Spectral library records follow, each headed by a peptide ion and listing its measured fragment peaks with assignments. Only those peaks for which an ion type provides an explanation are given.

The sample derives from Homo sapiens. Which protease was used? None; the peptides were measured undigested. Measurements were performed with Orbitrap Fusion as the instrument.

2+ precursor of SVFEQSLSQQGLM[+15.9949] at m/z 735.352
101.071	3	imm. Q
120.081	17	imm. F
159.113	9	a2
166.053	42	y1
187.108	9	b2
198.088	3	internal QS-H2O
215.140	2	y2-CH4SO
216.098	3	internal QS
240.098	3	internal EQ-H2O
249.123	5	internal FE-CO
258.109	2	internal EQ
277.119	10	internal FE
279.138	7	y2
299.172	2	internal QGL
334.177	9	b3
336.159	9	y3
405.177	7	internal FEQ
446.208	3	y4-H2O
447.191	3	y4-NH3
463.218	7	b4
492.211	2	internal FEQS
573.267	2	b5-H2O
591.274	15	b5
660.303	4	b6-H2O
662.283	3	y6-NH3
678.310	8	b6
679.308	56	y6
773.383	19	b7-H2O
791.394	26	b7
860.414	5	b8-H2O
878.426	7	b8
879.424	26	y8
988.471	3	b9-H2O
1006.481	6	b9
1007.481	14	y9
1116.529	2	b10-H2O
1134.541	20	b10
1136.524	7	y10
1191.562	4	b11
1287.630	3	b12-NH3
1304.646	31	b12
1469.694	100	p
ID confidence: 99%

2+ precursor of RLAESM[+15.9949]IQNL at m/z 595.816
86.095	6	imm. L/I
101.071	1	imm. Q
229.118	2	y2-NH3
246.144	5	y2
341.229	2	b3
343.667	3	b6-H2O++
356.192	1	y3-H2O
357.178	1	y3-NH3
374.203	1	y3
470.271	4	b4
473.246	2	b8++
539.293	4	b5-H2O
557.305	3	b5
586.807	4	p-H2O++
587.302	10	p-NH3++
640.342	4	b6-CH4SO
704.339	17	b6
789.429	6	a7
817.423	13	b7
881.483	3	b8-CH4SO
917.486	2	a8
945.480	24	b8
1059.525	21	b9
1190.621	100	p
ID confidence: 99%